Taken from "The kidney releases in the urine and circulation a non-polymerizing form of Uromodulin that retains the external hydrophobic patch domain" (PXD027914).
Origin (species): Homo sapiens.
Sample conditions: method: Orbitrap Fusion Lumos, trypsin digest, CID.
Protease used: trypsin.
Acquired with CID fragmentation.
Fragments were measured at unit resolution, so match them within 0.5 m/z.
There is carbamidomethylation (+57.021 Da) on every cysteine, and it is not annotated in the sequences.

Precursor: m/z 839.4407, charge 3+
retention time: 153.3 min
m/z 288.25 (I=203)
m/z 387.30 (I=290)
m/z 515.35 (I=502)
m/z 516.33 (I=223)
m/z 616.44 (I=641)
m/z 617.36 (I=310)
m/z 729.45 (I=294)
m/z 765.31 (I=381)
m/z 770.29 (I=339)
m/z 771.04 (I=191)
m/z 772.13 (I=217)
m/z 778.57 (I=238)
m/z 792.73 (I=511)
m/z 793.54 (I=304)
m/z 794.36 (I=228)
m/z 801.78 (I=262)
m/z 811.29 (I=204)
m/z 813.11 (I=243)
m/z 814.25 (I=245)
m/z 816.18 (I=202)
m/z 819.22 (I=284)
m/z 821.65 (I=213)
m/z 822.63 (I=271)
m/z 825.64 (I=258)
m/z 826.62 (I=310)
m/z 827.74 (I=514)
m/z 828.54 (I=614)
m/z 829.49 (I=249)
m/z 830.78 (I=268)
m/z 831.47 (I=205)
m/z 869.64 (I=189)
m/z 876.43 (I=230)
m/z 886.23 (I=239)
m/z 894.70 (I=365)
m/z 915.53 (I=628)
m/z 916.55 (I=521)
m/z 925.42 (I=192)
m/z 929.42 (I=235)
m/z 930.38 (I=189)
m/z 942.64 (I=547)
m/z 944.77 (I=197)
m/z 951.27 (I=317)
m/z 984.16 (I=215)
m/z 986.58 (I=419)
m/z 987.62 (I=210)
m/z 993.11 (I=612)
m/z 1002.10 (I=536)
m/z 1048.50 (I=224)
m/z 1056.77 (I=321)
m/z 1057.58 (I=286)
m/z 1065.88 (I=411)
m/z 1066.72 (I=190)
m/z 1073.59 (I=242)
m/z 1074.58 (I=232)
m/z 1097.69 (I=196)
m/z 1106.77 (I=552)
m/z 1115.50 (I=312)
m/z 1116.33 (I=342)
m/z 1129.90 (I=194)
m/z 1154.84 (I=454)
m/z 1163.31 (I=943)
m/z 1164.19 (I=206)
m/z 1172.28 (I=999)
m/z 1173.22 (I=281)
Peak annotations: 288.25 (y2), 387.30 (y3), 515.35 (y4), 616.44 (y5), 729.45 (y6), 915.53 (y8), 986.58 (y9), 1073.59 (y10), 894.70 (b16^2), 951.27 (b17^2), 1065.88 (b19^2), 1115.50 (b20^2), 925.42 (b7-NH3), 516.33 (y4 13C), 617.36 (y5 13C), 987.62 (y9 13C)
Best candidate: FLKDFYQATISESAAN(deam)LTQVLR
Confidence in the match: high
Modifications: deamidation on N16
Chemical formula: C114H178N28O36
Monoisotopic mass: 2515.2959 Da
Precursor error: +1.8 ppm
Protein match: Protocadherin Fat 4 (FAT4, Q6V0I7)
Position in protein: 1210-1231
Organism: Homo sapiens
Measured neutral mass: 2515.300 Da